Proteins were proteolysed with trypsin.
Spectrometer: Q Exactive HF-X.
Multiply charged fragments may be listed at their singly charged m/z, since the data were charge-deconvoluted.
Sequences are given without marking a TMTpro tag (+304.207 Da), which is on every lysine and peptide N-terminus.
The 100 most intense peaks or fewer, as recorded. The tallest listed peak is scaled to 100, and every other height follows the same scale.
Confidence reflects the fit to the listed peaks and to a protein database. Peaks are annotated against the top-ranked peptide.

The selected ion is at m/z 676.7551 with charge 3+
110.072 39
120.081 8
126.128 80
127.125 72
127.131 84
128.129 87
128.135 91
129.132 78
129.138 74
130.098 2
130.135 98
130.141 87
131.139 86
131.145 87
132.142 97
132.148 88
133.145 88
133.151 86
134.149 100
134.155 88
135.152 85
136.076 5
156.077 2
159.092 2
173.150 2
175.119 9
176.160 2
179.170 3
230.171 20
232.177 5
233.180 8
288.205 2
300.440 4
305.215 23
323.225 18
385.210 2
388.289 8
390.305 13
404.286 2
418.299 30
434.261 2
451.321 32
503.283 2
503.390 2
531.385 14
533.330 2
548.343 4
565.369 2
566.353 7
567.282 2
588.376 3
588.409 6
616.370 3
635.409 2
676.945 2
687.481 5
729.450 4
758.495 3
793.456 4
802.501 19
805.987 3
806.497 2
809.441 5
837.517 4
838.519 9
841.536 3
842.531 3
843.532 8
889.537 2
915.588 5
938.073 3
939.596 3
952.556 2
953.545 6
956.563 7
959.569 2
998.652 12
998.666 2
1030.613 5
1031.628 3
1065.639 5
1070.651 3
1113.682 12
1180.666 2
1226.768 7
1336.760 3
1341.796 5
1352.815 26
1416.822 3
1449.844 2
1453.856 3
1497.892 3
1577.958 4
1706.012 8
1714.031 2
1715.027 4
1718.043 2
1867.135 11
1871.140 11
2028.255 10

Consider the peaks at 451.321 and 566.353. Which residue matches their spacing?
The separation is 115.032, consistent with aspartate (D) at residue mass 115.027.

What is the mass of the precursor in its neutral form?
2027.243 Da; that is (m/z − 1.00728) times 3.

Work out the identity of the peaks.
y_1 +K	451.321
y_2 +D	566.353
y_3 +K	998.652
y_4 +N[Deamidated]	1113.682
y_5 +I	1226.768
y_6 +D	1341.796
y_8 +GV	1497.892
y_9^2+ +I	805.987
b_1 +I	418.299
b_2 +I	531.385
b_3 +G	588.409
b_4 +V	687.481
b_5 +D	802.501
b_6 +I	915.588
b_7 +N[Deamidated]	1030.613
b_9 +KD	1577.958
y_2-H2O	548.343
a_1	390.305
a_2	503.390
precursor	2028.255
internal-IGVD	385.210
cleaved tag	305.215
tag reporter	126.128
tag reporter	127.125
tag reporter	127.131
tag reporter	128.129
tag reporter	128.135
tag reporter	129.132
tag reporter	129.138
tag reporter	130.135
tag reporter	130.141
tag reporter	131.139
tag reporter	131.145
tag reporter	132.142
tag reporter	132.148
tag reporter	133.145
tag reporter	133.151
tag reporter	134.149
tag reporter	134.155
tag reporter	135.152

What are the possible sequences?
IIGVDIN[Deamidated]KDK [99%]

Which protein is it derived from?
Alcohol dehydrogenase class-3 (ADH5, P11766), residues 219 to 228.

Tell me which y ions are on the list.
y1, y2, y3, y4, y5, y6, y8 and y9.

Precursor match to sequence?
Error in ppm: -0.7 (calculated m/z 676.7556).